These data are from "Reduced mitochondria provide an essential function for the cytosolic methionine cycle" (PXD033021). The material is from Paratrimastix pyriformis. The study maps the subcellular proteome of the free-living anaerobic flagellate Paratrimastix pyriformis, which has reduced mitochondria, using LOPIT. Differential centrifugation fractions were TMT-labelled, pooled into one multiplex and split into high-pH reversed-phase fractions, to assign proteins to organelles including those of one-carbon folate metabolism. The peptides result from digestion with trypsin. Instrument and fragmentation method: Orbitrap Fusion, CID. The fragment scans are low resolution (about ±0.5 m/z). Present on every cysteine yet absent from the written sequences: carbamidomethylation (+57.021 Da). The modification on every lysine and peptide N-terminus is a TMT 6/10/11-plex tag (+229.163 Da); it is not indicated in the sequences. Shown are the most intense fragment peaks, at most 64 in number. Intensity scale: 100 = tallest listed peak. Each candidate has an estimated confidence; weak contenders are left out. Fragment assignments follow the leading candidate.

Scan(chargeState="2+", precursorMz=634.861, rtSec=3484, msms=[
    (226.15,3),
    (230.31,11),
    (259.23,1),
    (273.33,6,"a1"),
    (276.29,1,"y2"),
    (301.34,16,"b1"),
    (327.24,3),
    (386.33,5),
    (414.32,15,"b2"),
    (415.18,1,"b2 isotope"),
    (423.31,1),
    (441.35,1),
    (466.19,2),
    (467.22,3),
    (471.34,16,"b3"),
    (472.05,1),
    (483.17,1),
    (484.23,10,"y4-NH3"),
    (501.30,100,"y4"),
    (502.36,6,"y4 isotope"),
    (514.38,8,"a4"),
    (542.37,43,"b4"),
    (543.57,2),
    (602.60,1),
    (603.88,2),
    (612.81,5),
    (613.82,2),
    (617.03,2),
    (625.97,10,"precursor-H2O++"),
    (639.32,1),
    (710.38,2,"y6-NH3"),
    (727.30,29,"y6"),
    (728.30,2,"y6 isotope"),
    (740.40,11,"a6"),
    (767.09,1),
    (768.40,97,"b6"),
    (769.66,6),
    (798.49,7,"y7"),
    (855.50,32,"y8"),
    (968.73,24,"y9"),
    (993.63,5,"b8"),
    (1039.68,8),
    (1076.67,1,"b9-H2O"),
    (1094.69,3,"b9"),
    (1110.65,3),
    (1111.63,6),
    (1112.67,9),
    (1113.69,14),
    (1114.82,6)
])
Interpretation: ALGAPEPQTR 99%
Modifications: only the fixed ones
Elemental formula: C52[13C]4H94N15[15N]O17
Matched intensity: 82%
Bonds covered: 7 of 9
Source protein: 4-hydroxyphenylacetate decarboxylase-activating enzyme fusion protein (PAPYR_2001, A0ABQ8UUK9)
Residues: 830-839
Protein's organism: Paratrimastix pyriformis